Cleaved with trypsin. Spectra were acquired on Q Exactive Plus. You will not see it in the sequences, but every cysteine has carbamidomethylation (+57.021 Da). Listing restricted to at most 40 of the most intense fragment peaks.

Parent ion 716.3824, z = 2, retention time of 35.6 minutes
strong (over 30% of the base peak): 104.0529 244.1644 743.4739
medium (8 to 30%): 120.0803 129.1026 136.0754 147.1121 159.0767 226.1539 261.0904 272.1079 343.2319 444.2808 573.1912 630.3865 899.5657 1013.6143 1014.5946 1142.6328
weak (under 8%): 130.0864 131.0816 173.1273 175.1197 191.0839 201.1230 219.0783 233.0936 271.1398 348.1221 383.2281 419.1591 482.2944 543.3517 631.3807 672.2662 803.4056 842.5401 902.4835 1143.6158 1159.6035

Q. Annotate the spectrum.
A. imm(M) = 104.0529, y(1)-H2O = 129.1026, y(1)-NH3 = 130.0864, a(2) = 131.0816, y(1) = 147.1121, b(2) = 159.0767, int(LS-CO) = 173.1273, int(SM-CO) = 191.0839, int(LS) = 201.1230, int(SM) = 219.0783, y(2)-H2O = 226.1539, int(ME-CO) = 233.0936, y(2) = 244.1644, int(ME) = 261.0904, int(NGV) = 271.1398, b(3)-H2O = 272.1079, y(3) = 343.2319, int(SME) = 348.1221, b(4) = 419.1591, y(4) = 444.2808, y(5) = 543.3517, b(6)-NH3 = 573.1912, y(6) = 630.3865, b(7)-NH3 = 672.2662, y(7) = 743.4739, y(8) = 842.5401, y(9) = 899.5657, y(10) = 1013.6143, y(11) = 1142.6328

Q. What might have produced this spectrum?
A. ASMENGVLSVTVPK, 99%

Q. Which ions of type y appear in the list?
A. y1, y2, y3, y4, y5, y6, y7, y8, y9, y10 and y11.

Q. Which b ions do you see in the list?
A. b2 and b4.